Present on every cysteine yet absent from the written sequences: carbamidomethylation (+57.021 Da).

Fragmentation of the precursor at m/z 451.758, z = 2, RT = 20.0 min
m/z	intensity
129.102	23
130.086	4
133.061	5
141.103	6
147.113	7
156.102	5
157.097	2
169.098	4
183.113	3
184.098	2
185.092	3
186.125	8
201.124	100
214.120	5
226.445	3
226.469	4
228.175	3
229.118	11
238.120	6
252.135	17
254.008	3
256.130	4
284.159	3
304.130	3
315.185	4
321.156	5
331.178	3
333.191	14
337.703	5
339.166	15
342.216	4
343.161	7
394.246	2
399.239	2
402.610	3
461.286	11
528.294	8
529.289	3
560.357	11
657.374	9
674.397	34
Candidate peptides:
1. DINVKWK - 99%
Elemental formula: C42H67N11O11
Theoretical neutral mass: 901.5022 Da
Explained intensity: 71%
Backbone bonds with an ion: 6 of 6
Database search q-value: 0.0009
Peak assignments:
129.102	23	y1-H2O
130.086	4	y1-NH3
133.061	5	none
141.103	6	none
147.113	7	y1
156.102	5	none
157.097	2	none
169.098	4	none
183.113	3	none
184.098	2	none
185.092	3	none
186.125	8	NV-CO internal
201.124	100	a2
214.120	5	NV internal
226.445	3	none
226.469	4	none
228.175	3	none
229.118	11	b2
238.120	6	none
252.135	17	none
254.008	3	none
256.130	4	none
284.159	3	none
304.130	3	none
315.185	4	none
321.156	5	none
331.178	3	none
333.191	14	y2
337.703	5	y5^2
339.166	15	none
342.216	4	NVK internal
343.161	7	b3
394.246	2	y6^2
399.239	2	none
402.610	3	none
461.286	11	y3
528.294	8	NVKW internal
529.289	3	none
560.357	11	y4
657.374	9	y5-NH3
674.397	34	y5

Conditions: The study examines the function of DivIVA-domain proteins of Mycobacterium smegmatis, here the interaction partners of Msm5083 in lipid biogenesis. Anti-FLAG immunoprecipitates from a strain expressing 3XFLAG-tagged Msm5083 and from a control strain carrying the empty 3XFLAG vector, both grown 12 h, were compared in four biological replicates each. Sample details: organism: Mycobacterium smegmatis; material: cell lysate immunoprecipitate; treatment: anti-FLAG pull-down; time: 12 h growth. The proteins were cleaved with trypsin. Instrument: orbitrap, HCD.